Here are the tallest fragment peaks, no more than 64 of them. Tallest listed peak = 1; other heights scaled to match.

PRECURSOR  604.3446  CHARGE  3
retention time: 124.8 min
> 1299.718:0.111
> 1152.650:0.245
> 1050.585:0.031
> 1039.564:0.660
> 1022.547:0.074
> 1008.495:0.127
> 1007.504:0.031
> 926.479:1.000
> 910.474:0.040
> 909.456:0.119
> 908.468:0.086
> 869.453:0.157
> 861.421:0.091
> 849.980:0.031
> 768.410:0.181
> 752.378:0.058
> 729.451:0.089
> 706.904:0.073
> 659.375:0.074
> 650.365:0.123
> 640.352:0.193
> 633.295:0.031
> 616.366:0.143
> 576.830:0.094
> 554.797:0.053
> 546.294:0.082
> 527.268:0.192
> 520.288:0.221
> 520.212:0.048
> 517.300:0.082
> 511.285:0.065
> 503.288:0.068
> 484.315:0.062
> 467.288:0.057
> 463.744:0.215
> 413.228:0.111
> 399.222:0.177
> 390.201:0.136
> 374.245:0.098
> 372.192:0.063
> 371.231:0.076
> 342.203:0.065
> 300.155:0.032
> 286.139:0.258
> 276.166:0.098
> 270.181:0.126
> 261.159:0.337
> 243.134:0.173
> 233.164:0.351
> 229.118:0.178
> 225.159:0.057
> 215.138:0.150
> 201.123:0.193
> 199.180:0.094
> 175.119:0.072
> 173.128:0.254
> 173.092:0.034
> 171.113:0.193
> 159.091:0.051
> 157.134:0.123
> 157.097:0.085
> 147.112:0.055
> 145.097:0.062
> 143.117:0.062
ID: LGVELFIIGTQLNHTR (0.99)
Theoretical neutral mass: 1810.0101 Da
Matched intensity: 78%
Backbone bonds with an ion: 14 of 15
From protein: PNPLA domain-containing protein (B9G79_00310, A0A1Z3N3R1)
Residues: 175-190
Neutral mass: 1810.012 Da
Ion assignments: {"143.12": "a2+", "157.10": "GV internal", "171.11": "b2+", "175.12": "y1+", "201.12": "VE-CO internal", "215.14": "EL-CO internal", "229.12": "VE internal", "233.16": "LF-CO internal", "243.13": "EL internal", "261.16": "LF internal", "270.18": "b3+", "276.17": "y2+", "286.14": "GVE internal", "342.20": "VEL internal", "371.23": "a4+", "372.19": "ELF-H2O internal", "374.25": "LFI internal", "390.20": "ELF internal", "399.22": "b4+", "413.23": "y3+", "463.74": "y8++", "503.29": "ELFI internal", "511.29": "y9-H2O++", "520.29": "y9++", "527.27": "y4+", "576.83": "y10++", "640.35": "y5+", "650.37": "y11++", "659.38": "b6+", "706.90": "y12++", "768.41": "y6+", "869.45": "y7+", "908.47": "y8-H2O+", "909.46": "y8-NH3+", "926.48": "y8+", "1039.56": "y9+", "1152.65": "y10+", "1299.72": "y11+"}

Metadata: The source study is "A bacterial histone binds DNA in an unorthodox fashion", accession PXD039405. Sample details: organism: Bdellovibrio bacteriovorus; material: cells; extract: whole cell extract; method: Q Exactive, HCD, 120 min gradient. Proteins were subjected to digestion with trypsin. Fragmentation by HCD.